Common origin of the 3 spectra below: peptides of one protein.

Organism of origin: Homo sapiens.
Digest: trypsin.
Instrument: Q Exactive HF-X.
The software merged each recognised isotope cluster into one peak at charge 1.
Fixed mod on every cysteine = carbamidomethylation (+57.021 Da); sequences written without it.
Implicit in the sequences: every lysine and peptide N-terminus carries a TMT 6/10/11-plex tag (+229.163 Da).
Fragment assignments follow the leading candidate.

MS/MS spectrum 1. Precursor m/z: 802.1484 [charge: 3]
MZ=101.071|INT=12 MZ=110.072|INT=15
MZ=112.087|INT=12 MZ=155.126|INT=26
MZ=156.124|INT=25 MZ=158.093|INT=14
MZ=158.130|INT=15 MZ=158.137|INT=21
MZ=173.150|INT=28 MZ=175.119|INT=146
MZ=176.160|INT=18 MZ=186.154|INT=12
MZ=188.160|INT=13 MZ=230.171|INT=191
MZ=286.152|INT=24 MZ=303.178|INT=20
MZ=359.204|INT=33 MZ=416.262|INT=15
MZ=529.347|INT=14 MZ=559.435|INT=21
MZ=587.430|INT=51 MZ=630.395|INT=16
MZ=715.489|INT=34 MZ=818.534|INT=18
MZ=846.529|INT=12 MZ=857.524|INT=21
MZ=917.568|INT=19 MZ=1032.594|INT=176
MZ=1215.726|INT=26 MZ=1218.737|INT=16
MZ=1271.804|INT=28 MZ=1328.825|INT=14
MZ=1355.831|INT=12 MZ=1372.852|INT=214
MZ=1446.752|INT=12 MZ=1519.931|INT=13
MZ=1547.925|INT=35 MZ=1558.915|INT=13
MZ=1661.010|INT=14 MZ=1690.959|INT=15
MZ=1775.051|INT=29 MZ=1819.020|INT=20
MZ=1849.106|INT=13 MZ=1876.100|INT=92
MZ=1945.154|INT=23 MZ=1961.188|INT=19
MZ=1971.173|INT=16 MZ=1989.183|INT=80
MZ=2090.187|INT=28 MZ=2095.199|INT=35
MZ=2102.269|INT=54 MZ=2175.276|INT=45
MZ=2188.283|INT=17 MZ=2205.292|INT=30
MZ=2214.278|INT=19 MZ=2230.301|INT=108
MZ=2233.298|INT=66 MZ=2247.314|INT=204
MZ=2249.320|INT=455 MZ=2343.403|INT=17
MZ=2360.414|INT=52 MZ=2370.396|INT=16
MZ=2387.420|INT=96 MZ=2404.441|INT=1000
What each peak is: y1 175.119, y2 303.178, y3 416.262, y4 529.347, y5 630.395, y7 857.524, y9 1271.804, y10 1372.852, y12 1558.915, b1 587.430, b2 715.489, b3 846.529, b4 917.568, b5 1032.594, b8 1547.925, b9 1661.010, b10 1775.051, b11 1876.100, b12 1989.183, b13 2102.269, y1-NH3 158.093, y2-NH3 286.152, y10-NH3 1355.831, b12-H2O 1971.173, a1 559.435, a3 818.534, a8 1519.931, a12 1961.188, p 2404.441, immonium Q 101.071, immonium R-NH3 112.087, tag ion 230.171
Likeliest peptide: KQMADTGKLNTLLQR [99%]

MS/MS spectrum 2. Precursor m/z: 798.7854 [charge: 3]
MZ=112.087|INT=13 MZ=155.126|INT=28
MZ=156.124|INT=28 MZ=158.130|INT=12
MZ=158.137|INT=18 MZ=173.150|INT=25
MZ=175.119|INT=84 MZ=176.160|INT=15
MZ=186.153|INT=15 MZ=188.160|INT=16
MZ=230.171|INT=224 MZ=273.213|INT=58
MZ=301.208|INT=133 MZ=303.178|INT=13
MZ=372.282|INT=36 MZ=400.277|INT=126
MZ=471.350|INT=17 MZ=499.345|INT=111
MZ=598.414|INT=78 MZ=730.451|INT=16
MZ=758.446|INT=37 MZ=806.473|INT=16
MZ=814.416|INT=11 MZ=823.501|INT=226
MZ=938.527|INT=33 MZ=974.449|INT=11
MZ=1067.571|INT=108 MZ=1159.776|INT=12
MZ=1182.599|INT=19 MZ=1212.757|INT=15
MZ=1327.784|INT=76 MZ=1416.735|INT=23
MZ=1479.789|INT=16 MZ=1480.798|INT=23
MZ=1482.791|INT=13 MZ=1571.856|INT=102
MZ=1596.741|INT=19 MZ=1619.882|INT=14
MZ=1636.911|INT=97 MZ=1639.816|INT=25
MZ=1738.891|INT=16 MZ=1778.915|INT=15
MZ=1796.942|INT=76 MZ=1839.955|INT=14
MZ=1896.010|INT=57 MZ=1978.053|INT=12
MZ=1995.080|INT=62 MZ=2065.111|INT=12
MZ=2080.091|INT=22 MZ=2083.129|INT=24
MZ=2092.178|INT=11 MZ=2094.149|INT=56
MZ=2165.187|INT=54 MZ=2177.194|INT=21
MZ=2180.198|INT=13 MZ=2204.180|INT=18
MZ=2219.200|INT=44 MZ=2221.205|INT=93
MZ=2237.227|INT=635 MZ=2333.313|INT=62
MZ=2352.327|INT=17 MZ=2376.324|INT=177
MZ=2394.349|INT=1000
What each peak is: y1 175.119, y2 303.178, y4 823.501, y5 938.527, y6 1067.571, y7 1182.599, y9 1636.911, y10 1796.942, y11 1896.010, y12 1995.080, y13 2094.149, b1 301.208, b2 400.277, b3 499.345, b4 598.414, b5 758.446, b7 1212.757, b8 1327.784, b10 1571.856, b12 2092.178, y4-NH3 806.473, y9-NH3 1619.882, y12-NH3 1978.053, a1 273.213, a2 372.282, a3 471.350, a5 730.451, p 2394.349, PKDED internal 814.416, immonium R-NH3 112.087, tag ion 230.171
Likeliest peptide: AVVVCPKDEDYKQR [99%]

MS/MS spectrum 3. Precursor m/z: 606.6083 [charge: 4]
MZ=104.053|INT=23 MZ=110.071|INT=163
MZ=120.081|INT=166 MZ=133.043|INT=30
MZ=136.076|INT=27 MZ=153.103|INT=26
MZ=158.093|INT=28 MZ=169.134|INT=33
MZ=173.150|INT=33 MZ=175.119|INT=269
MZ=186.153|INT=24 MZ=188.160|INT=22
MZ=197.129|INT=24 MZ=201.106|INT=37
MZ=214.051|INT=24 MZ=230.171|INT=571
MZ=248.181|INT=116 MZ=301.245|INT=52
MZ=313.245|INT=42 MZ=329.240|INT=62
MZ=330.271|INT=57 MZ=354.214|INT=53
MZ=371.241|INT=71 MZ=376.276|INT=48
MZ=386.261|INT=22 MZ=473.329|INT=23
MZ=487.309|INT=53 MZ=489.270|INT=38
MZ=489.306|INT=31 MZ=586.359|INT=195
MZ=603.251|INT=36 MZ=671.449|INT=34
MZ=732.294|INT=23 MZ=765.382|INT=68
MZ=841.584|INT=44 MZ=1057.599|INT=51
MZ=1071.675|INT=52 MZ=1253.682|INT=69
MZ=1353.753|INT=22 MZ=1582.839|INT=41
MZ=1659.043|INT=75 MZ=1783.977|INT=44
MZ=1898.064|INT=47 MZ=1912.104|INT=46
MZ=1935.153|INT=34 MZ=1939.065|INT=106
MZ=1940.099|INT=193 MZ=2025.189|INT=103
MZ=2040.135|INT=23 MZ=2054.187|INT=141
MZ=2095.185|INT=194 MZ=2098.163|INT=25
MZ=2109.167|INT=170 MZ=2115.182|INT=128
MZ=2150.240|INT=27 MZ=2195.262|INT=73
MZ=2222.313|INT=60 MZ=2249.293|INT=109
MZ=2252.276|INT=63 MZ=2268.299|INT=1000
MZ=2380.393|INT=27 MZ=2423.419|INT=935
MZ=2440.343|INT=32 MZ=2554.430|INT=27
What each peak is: y1 175.119, y3 371.241, y5 841.584, y7 1071.675, y10 1659.043, y12 1935.153, y13 2095.185, b1 329.240, b2 489.270, b4 765.382, b6 1253.682, b9 1582.839, b10 1940.099, b12 2150.240, b13 2249.293, y1-NH3 158.093, y3-NH3 354.214, a1 301.245, a10 1912.104, p 2423.419, immonium M 104.053, immonium F 120.081, immonium C(cam) 133.043, tag ion 230.171
Likeliest peptide: VCFEMKVTEKIPVR [99%]

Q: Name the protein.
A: Heterogeneous nuclear ribonucleoprotein U (HNRNPU, Q00839).

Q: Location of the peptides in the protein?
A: VCFEMKVTEKIPVR (334-347), KQMADTGKLNTLLQR (544-558), AVVVCPKDEDYKQR (603-616).

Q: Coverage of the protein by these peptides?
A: 5% (43 of 825 residues).